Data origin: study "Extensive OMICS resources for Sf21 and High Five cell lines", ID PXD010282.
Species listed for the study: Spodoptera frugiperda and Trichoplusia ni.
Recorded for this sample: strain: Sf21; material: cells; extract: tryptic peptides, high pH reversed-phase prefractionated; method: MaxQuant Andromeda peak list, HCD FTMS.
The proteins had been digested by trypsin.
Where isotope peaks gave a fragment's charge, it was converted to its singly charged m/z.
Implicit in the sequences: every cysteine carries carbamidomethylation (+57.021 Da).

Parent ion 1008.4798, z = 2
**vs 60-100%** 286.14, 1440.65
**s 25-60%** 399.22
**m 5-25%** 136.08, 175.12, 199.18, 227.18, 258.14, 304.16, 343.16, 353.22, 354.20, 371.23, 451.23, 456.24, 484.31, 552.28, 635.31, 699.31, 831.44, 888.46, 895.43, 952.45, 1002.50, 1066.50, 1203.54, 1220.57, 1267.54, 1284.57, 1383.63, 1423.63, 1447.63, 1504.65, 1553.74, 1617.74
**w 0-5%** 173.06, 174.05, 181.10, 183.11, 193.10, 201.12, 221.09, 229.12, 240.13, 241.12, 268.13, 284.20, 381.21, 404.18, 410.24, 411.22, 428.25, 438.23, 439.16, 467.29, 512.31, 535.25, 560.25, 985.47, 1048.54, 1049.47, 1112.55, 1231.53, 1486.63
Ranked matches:
- GDLLLGYW[Dioxidation]NGPVM[Oxidation]TFER | 0.90
Modified residues: dioxidation on W8 and oxidation on M13; Elemental formula: C91H134N22O28S; Calculated monoisotopic mass: 2014.9459 Da; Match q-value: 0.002
Ion assignments: 286.14 b3+, 1440.65 y12-CH4SO+, 399.22 b4+, 1504.65 y12+, 1553.74 y13-CH4SO+, 888.46 y8-CH4SO+, 371.23 a4+, 175.12 y1+, 952.45 y8+, 1002.50 y9-CH4SO+, 1220.57 y10-CH4SO+, 227.18 LL internal, 552.28 y4+, 1383.63 y11-CH4SO+, 136.08 immonium Y, 199.18 LL-CO internal, 831.44 y7-CH4SO+, 1066.50 y9+, 895.43 y7+, 699.31 y5+, 451.23 y3+, 258.14 a3+, 635.31 y5-CH4SO+, 1284.57 y10+, 1267.54 y10-NH3+, 304.16 y2+, 1617.74 y13+, 484.31 a5+, 1447.63 y11+, 193.10 GY-CO internal, 439.16 GYW[Dioxidation] internal, 535.25 y4-NH3+, 221.09 GY internal, 512.31 b5+, 284.20 LLG internal, 229.12 DL internal, 268.13 b3-H2O+, 201.12 DL-CO internal, 381.21 b4-H2O+, 1049.47 y9-NH3+, 173.06 b2+